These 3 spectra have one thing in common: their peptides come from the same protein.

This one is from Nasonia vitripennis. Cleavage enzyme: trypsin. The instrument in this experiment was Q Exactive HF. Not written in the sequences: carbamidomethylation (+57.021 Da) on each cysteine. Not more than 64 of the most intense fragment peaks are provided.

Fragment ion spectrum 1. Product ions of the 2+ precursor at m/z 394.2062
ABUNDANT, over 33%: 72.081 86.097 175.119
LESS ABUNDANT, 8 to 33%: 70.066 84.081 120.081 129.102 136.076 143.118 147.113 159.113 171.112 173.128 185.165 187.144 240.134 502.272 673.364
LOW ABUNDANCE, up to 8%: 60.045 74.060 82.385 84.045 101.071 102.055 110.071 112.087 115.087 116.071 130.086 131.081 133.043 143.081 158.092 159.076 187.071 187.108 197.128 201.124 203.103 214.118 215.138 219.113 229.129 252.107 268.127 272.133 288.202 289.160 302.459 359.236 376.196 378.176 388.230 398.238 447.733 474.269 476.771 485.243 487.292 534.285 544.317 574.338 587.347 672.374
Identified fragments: 175.119: y1 | 289.160: y2 | 388.230: y3 | 502.272: y4 | 187.071: b2 | 158.092: y1-NH3 | 272.133: y2-NH3 | 485.243: y4-NH3 | 268.127: b3-H2O | 159.076: a2 | 60.045: immonium S | 72.081: immonium V | 112.087: immonium R-NH3
Match: [Acetyl]-GSVNVNR - firm

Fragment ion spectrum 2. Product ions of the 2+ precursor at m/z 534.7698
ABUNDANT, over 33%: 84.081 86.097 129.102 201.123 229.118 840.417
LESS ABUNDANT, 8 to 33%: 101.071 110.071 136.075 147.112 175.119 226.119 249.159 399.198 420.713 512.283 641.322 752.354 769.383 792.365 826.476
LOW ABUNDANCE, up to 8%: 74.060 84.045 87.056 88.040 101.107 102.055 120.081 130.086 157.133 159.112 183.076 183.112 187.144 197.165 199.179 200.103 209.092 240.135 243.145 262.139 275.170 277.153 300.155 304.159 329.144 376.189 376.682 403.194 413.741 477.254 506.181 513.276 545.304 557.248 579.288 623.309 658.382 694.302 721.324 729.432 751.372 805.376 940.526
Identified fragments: 147.112: y1 | 262.139: y2 | 399.198: y3 | 512.283: y4 | 641.322: y5 | 769.383: y6 | 840.417: y7 | 420.713: y7++ | 477.254: y8++ | 229.118: b2 | 300.155: b3 | 129.102: y1-H2O | 130.086: y1-NH3 | 623.309: y5-H2O | 751.372: y6-H2O | 752.354: y6-NH3 | 376.189: y6-H2O++ | 376.682: y6-NH3++ | 88.040: a1 | 201.123: a2 | 200.103: AQ internal | 329.144: AQE internal | 84.045: immonium E-H2O | 84.081: immonium K-NH3 | 86.097: immonium L/I | 101.071: immonium Q | 101.107: immonium K | 102.055: immonium E | 110.071: immonium H
Match: DLAQEIHDK - firm

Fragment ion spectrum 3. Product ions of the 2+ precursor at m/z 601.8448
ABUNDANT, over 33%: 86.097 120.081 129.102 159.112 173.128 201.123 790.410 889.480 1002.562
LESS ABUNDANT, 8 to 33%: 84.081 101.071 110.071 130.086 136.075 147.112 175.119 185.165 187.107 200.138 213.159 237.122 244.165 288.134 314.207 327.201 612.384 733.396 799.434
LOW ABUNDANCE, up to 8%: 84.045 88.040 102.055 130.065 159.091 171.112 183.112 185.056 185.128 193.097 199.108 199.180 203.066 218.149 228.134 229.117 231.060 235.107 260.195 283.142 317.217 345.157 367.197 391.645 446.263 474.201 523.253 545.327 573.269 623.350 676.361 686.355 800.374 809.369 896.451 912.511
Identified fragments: 147.112: y1 | 218.149: y2 | 317.217: y3 | 446.263: y4 | 545.327: y5 | 790.410: y7 | 889.480: y8 | 1002.562: y9 | 201.123: b2 | 314.207: b3 | 129.102: y1-H2O | 130.086: y1-NH3 | 200.138: y2-H2O | 183.112: b2-H2O | 173.128: a2 | 171.112: VA internal | 185.165: VI-CO internal | 213.159: VI internal | 229.117: VE internal | 327.201: IVN internal | 345.157: VNM internal | 474.201: NMVE internal | 84.045: immonium E-H2O | 84.081: immonium K-NH3 | 86.097: immonium L/I | 102.055: immonium E
Match: TVIVNMVEVAK - firm

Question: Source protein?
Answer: Eukaryotic translation initiation factor 5 (A0A7M7QHD9).

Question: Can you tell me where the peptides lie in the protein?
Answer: GSVNVNR (2-8), TVIVNMVEVAK (35-45), DLAQEIHDK (374-382).

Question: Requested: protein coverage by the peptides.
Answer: Coverage 6% (27/450 residues).